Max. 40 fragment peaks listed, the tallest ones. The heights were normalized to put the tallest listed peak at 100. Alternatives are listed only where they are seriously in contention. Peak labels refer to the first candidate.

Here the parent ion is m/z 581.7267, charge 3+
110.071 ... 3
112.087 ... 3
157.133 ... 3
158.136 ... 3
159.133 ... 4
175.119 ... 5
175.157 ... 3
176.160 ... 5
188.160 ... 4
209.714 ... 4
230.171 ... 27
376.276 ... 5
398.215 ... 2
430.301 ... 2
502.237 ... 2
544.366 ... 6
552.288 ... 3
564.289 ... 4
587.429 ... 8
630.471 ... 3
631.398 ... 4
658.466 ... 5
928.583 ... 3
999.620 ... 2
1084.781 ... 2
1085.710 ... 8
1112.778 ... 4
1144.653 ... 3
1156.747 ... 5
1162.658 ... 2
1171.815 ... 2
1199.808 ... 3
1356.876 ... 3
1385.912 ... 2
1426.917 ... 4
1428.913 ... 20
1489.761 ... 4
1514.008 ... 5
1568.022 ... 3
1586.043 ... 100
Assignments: 376.28: y1 +K(+229.16), 544.37: y3 +PA, 631.40: y4 +S, 1085.71: y6 +PK(+229.16), 1156.75: y7 +A, 587.43: b1 +(+229.16)-K(+229.16), 658.47: b2 +A, 1112.78: b4 +PK(+229.16), 1199.81: b5 +S, 630.47: a2, 1084.78: a4, 1171.82: a5, 230.17: intact tag
Proposed peptide: (+229.16)-K(+229.16)APK(+229.16)SPAK(+229.16)
Conf.: very strong
PTMs: a TMT 6/10/11-plex tag on the N-terminus, a TMT 6/10/11-plex tag on K1, a TMT 6/10/11-plex tag on K4 and a TMT 6/10/11-plex tag on K8; Calculated mass: 1742.1590 Da; Bond coverage: 5 of 7; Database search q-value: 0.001; Source protein: Histone H1.4 (H1-4, P10412); Organism: Homo sapiens; Order not shown by the fragments: P3-K4, P6-A7

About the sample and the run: The sample comes from Homo sapiens. Conditions of this sample: strain: SPC2 induced pluripotent stem cell line; material: iPSC-derived alveolar epithelial type 2 cells; time: day 113 of differentiation; medium: CK+DCI medium, 3D Matrigel alveolospheres. Proteins were proteolysed with trypsin. Which instrument? Q Exactive HF-X. The software merged each recognised isotope cluster into one peak at charge 1.